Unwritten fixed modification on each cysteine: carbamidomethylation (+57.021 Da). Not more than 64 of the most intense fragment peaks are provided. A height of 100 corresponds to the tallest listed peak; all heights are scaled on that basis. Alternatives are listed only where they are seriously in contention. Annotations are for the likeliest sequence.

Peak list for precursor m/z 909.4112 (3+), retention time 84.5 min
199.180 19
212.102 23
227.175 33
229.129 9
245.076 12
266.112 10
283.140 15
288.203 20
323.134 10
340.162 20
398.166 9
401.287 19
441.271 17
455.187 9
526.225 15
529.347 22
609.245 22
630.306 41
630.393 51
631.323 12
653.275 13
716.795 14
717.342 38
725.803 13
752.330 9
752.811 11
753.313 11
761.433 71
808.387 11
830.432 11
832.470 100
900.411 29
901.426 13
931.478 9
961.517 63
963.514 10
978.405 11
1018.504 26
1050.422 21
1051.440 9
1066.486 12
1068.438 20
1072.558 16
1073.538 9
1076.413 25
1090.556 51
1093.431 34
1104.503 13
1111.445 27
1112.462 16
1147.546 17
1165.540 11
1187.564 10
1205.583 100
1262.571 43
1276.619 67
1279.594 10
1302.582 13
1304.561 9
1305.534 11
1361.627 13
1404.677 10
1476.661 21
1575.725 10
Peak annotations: 288.203 -> y2 +IR, 401.287 -> y3 +I, 529.347 -> y4 +Q, 630.393 -> y5 +T, 761.433 -> y6 +M, 832.470 -> y7 +A, 961.517 -> y8 +E, 1090.556 -> y9 +E, 1205.583 -> y10 +D, 1276.619 -> y11 +A, 1404.677 -> y12 +Q, 808.387 -> y14++ +PN, 1111.445 -> b9, 725.803 -> b12++ +PNQ, 1073.538 -> y9-NH3, 1187.564 -> y10-H2O, 630.306 -> y11-NH3++, 283.140 -> b2-H2O, 398.166 -> b3-H2O, 978.405 -> b8-H2O, 1093.431 -> b9-H2O, 716.795 -> b12-H2O++, 752.811 -> b13-NH3++, 199.180 -> internal II-CO, 212.102 -> internal PN, 227.175 -> internal II, 245.076 -> internal DE, 340.162 -> internal PNQ, 455.187 -> internal QDPN, 526.225 -> internal PNQAD, 609.245 -> internal PHMQD, 753.313 -> b13-NH3++ iso1
Best hit: [+43.0058]-EKDSPHMQDPNQADEEAMTQIIR, probable; else EK[+43.0058]DSPHMQDPNQADEEAMTQIIR, unlikely
The doubt is over which residue is modified.
Calculated mass: 2725.2072 Da
Protein's organism: Homo sapiens
Observed mass: 2725.212 Da
Order taken from the database: E1-D9, P10-N11, I22-R23

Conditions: Sample source (organism): Homo sapiens. Sample conditions: strain: LoVo. Protease used: trypsin. Dissociation method: HCD.